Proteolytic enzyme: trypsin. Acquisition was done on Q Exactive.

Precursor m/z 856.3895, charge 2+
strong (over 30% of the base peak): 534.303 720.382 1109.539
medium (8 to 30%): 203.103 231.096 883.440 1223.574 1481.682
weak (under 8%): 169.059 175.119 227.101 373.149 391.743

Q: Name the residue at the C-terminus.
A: Arginine (R)

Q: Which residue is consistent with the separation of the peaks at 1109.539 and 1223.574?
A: The residue mass of asparagine (N) is 114.043, which matches the gap of 114.035.

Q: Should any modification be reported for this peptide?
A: No modification to report.

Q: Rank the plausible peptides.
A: TESGNNPEYWPVYR - very high

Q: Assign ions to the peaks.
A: 1109.539 [y8], 534.303 [y4], 720.382 [y5], 883.440 [y6], 203.103 [a2], 1481.682 [y12], 231.096 [b2], 1223.574 [y9], 175.119 [y1], 227.101 [int(PE)], 373.149 [int(SGNN)]